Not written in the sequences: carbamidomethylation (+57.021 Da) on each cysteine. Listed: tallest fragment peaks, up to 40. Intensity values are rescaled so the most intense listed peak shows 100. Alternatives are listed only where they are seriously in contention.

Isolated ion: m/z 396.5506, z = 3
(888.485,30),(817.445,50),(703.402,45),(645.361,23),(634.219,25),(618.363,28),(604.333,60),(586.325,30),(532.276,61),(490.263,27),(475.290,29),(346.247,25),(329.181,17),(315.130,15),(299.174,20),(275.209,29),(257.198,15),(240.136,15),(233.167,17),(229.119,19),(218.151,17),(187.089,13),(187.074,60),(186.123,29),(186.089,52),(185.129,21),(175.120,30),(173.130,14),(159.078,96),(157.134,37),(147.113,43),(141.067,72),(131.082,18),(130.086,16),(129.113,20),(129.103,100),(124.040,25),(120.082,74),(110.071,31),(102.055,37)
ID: GELANVEEAKK
Certainty: 99%
Modifications: none | Explained intensity: 49% | Bond coverage: 9 of 10 | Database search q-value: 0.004 | Neutral mass: 1186.630 Da | Specificity: one end was not made by the enzyme | Order taken from the database: G1-E2
Annotation:
(888.485,30) = y8+,(817.445,50) = y7+,(703.402,45) = y6+,(645.361,23) = none,(634.219,25) = none,(618.363,28) = none,(604.333,60) = y5+,(586.325,30) = y5-H2O+,(532.276,61) = none,(490.263,27) = none,(475.290,29) = y4+,(346.247,25) = y3+,(329.181,17) = none,(315.130,15) = none,(299.174,20) = internal-LAN,(275.209,29) = y2+,(257.198,15) = y2-H2O+,(240.136,15) = none,(233.167,17) = none,(229.119,19) = none,(218.151,17) = none,(187.089,13) = none,(187.074,60) = b2+,(186.123,29) = none,(186.089,52) = none,(185.129,21) = none,(175.120,30) = none,(173.130,14) = none,(159.078,96) = a2+,(157.134,37) = none,(147.113,43) = y1+,(141.067,72) = none,(131.082,18) = none,(130.086,16) = y1-NH3+,(129.113,20) = none,(129.103,100) = y1-H2O+,(124.040,25) = none,(120.082,74) = none,(110.071,31) = none,(102.055,37) = Imm-E

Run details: The enzyme used for digestion was trypsin. Instrument and fragmentation method: Orbitrap Fusion Lumos, HCD.